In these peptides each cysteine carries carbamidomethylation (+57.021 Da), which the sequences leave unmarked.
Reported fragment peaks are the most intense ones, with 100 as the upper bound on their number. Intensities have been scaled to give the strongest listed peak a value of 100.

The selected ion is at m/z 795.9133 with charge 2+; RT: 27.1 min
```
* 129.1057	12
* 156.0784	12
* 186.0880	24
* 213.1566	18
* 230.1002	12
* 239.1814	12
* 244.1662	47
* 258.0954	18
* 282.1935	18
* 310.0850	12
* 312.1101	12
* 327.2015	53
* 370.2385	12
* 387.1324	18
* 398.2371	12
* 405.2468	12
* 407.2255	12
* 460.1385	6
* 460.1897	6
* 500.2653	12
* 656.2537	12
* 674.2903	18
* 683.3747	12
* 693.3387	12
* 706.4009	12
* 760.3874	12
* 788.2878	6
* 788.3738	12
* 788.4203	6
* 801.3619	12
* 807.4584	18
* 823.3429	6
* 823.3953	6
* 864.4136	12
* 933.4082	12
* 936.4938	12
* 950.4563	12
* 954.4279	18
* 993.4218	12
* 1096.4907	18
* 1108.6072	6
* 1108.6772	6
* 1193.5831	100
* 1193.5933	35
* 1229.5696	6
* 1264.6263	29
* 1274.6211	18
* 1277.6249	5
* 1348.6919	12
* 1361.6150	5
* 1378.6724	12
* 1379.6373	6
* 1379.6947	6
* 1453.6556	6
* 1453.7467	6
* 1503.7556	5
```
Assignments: {"y2 +PK": 244.17, "y3 +Y": 407.23, "y6 +SVL": 706.40, "y7 +T": 807.46, "y8 +E": 936.49, "y10 +PC": 1193.58, "y11 +A": 1264.63, "y12 +N": 1378.67, "b2 +VL": 213.16, "b3 +N": 327.20, "b4 +A": 398.24, "y12-NH3": 1361.62, "b9-H2O": 954.43, "internal-NA": 186.09, "internal-PCE": 387.13}
Leading candidate: VLNAPCETSVLYPK (confident)
Modifications: only the fixed ones
Molecular formula: C71H115N17O22S
Monoisotopic mass: 1589.8123 Da
Mass error: -0.2 ppm
Explained intensity: 46%
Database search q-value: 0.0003
From protein: cysteine dioxygenase (LOC101489785, A0A1S2XF33)
Residues: 166-179
Precursor neutral mass: 1589.812 Da
Stretches of unproven order: V1-L2, P5-C6, S9-L11, P13-K14

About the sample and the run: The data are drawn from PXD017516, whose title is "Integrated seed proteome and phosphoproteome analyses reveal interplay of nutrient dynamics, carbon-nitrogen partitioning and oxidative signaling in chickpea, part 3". Origin (species): Cicer arietinum. Phosphoproteome study of chickpea seeds across three sequential developmental phases (nutrient synthesis, accumulation and utilization), spanning the photoheterotrophic developing seed to mature and germinating seeds. TiO2-enriched phosphopeptides from each phase were analysed in triplicate. The enzyme used for digestion was trypsin. MS/MS acquired on TripleTOF 6600.